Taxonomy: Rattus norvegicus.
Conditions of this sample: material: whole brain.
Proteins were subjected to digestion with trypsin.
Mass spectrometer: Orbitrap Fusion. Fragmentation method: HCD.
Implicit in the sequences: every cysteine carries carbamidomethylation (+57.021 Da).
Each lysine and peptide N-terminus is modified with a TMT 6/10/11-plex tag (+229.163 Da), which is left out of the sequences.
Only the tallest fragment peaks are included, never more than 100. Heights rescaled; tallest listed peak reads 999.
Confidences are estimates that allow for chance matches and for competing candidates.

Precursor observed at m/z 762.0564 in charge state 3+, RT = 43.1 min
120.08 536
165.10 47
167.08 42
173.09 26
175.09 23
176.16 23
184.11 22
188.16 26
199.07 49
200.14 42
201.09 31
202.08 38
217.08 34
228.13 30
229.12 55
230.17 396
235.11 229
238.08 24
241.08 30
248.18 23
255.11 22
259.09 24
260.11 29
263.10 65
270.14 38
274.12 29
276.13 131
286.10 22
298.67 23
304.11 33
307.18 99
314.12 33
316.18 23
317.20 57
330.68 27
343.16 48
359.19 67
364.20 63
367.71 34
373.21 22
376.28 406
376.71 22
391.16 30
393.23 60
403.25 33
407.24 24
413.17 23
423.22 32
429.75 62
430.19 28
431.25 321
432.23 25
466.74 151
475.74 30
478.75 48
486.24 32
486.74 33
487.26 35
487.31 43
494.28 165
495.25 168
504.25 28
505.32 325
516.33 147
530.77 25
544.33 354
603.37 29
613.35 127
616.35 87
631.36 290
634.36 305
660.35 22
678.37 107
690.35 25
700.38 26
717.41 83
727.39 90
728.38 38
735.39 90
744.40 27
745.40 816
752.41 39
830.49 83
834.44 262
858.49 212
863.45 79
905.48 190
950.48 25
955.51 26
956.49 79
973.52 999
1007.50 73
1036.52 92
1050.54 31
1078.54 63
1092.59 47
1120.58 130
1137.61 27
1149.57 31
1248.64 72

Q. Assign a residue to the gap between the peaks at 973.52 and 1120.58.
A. Observed difference: 147.06. Matching residue: phenylalanine (F). Residue mass: 147.07.

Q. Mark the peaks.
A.
ion	m/z
imm. F	120.08
int(AE-CO)	173.09
int(NL-CO)	200.14
int(AE)	201.09
int(SN)	202.08
int(NL)	228.13
int(ID)	229.12
intact tag	230.17
int(DF-CO)	235.11
int(EE-H2O)	241.08
int(EE)	259.09
int(QM)	260.11
int(DF)	263.10
int(MAA)	274.12
int(FQ)	276.13
b1	317.20
int(NID)	343.16
y1	376.28
int(DFQ)	391.16
a2	403.25
int(SNID)	430.19
b2	431.25
y2-H2O	487.31
y2	505.32
a3	516.33
b3	544.33
a4	603.37
b4-H2O	613.35
y3-H2O	616.35
b4	631.36
y3	634.36
a5	717.41
b5-H2O	727.39
b5-NH3	728.38
b5	745.40
a6	830.49
y5	834.44
b6	858.49
y6	905.48
b7-H2O	955.51
b7-NH3	956.49
b7	973.52
y7	1036.52
a8	1092.59
b8	1120.58
b9	1248.64

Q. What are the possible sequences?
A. SNLSNIDFQMAAEEEK (prob. 99%)

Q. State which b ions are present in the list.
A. b1, b2, b3, b4, b5, b6, b7, b8 and b9.

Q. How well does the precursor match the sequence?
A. Calculated m/z: 762.0559; error: +0.7 ppm.

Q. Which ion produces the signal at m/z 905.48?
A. mz=905.48; ion=y6; description=the last 6 residues (AAEEEK), charge 1+

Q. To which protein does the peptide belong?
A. Adenylosuccinate lyase (Adsl, A6HSY1), residues 67 to 82.